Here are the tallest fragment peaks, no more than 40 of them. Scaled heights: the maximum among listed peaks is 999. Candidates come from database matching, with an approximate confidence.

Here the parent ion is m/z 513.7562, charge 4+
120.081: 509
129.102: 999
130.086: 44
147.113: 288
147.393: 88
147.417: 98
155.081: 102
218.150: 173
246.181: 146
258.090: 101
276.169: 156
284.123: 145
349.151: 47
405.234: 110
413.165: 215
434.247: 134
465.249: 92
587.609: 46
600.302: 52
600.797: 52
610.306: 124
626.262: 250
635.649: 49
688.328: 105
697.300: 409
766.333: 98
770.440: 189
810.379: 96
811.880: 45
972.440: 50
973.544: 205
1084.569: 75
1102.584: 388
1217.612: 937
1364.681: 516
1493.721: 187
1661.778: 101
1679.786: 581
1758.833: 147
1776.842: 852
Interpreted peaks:
- y1, 147.113
- y2, 246.181
- y9, 973.544
- y10, 1102.584
- y11, 1217.612
- y12, 1364.681
- y13, 1493.721
- y14++, 811.880
- y15, 1679.786
- y16, 1776.842
- y17+++, 635.649
- b2, 276.169
- b6, 688.328
- y1-H2O, 129.102
- y1-NH3, 130.086
- y10-H2O, 1084.569
- y11-H2O++, 600.302
- y11-NH3++, 600.797
- y15-H2O, 1661.778
- y16-H2O, 1758.833
- internal PG, 155.081
- internal PGE, 284.123
- internal PGEE, 413.165
- immonium F, 120.081
First choice: FKPGEEFDEERADGAKVK
Est. probability: 99%
Error: -0.1 ppm | Matched intensity: 77% | Organism: Trichoplusia ni | Order not shown by the fragments: E10-K16

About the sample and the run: Species in the dataset: Spodoptera frugiperda and Trichoplusia ni. The sample: strain: High Five; material: cells; extract: tryptic peptides, high pH reversed-phase prefractionated; method: MaxQuant Andromeda peak list, HCD FTMS. Digestion enzyme: trypsin. The software merged each recognised isotope cluster into one peak at charge 1.